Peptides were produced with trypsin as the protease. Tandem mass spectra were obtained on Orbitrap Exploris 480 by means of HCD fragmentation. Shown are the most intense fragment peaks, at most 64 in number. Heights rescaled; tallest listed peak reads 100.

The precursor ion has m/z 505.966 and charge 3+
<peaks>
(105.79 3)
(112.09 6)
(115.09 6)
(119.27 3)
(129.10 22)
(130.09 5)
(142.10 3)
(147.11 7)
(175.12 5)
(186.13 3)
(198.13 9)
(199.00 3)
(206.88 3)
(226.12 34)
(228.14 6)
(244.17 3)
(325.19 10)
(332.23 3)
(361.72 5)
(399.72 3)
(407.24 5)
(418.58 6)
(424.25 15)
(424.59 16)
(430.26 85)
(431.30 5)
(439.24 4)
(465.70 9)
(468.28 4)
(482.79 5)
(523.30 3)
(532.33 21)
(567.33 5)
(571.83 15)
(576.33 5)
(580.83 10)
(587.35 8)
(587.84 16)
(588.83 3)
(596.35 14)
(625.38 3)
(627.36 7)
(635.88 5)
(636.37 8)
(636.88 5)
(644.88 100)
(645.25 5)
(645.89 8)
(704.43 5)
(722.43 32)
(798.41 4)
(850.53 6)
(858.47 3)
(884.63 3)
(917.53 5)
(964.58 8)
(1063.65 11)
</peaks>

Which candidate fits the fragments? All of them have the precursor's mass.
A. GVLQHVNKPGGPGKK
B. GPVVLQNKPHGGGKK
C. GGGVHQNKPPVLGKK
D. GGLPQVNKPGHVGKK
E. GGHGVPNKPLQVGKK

Best fit: D

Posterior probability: 99%
Peak annotations:
m/z 129.10: y1-H2O
m/z 130.09: y1-NH3
m/z 147.11: y1
m/z 186.13: internal-GK
m/z 198.13: internal-PQ-CO
m/z 226.12: internal-PQ
m/z 228.14: b3
m/z 325.19: b4
m/z 332.23: y3
m/z 361.72: y7²⁺
m/z 430.26: y12³⁺
m/z 431.30: y4
m/z 482.79: y9²⁺
m/z 532.33: y10²⁺
m/z 567.33: internal-PQVNK
m/z 576.33: internal-PGHVGK
m/z 587.84: y11-NH3²⁺
m/z 596.35: y11²⁺
m/z 625.38: y6
m/z 636.37: y12-NH3²⁺
m/z 644.88: y12²⁺
m/z 722.43: y7
m/z 850.53: y8
m/z 964.58: y9
m/z 1063.65: y10